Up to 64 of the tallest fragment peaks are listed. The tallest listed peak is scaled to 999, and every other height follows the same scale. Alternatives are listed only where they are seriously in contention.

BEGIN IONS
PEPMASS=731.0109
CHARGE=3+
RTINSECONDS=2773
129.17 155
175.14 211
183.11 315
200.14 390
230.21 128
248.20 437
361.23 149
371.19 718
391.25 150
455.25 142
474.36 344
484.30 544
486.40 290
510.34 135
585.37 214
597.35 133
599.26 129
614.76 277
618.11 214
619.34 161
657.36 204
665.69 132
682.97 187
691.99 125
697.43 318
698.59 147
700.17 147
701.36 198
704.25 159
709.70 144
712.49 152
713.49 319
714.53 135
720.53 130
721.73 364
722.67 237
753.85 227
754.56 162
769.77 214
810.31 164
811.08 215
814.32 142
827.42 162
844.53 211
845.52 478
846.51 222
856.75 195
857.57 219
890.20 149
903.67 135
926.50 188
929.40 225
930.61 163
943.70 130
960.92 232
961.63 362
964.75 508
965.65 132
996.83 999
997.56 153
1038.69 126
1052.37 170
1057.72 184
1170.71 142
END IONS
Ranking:
1) AQADDALIGTM(+15.99)KDPQ(+0.98)LDSER | 90%
Mods: oxidation on M11 and deamidation on Q15
Elemental formula: C89H147N25O37S
Calculated monoisotopic mass: 2190.0110 Da
Bonds covered: 8 of 19
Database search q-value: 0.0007
Organism: Toxoplasma gondii
Precursor neutral mass: 2190.011 Da
Matched peaks: 175.14 = y1 | 183.11 = b2-17 | 200.14 = b2 | 391.25 = y3 | 484.30 = b5-17 | 657.36 = a7 | 697.43 = y12^2 | 713.49 = b14-18^2 | 753.85 = y13^2 | 827.42 = y7-18 or a9 | 845.52 = y7 | 846.51 = y7 13C | 903.67 = y16^2 | 960.92 = y17^2 | 996.83 = y18^2

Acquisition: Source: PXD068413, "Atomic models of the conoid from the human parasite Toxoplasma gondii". Biological source: Toxoplasma gondii. The digesting enzyme was trypsin. Measurements were performed with Orbitrap Eclipse as the instrument. MS2 resolution: low (0.5 m/z tolerance).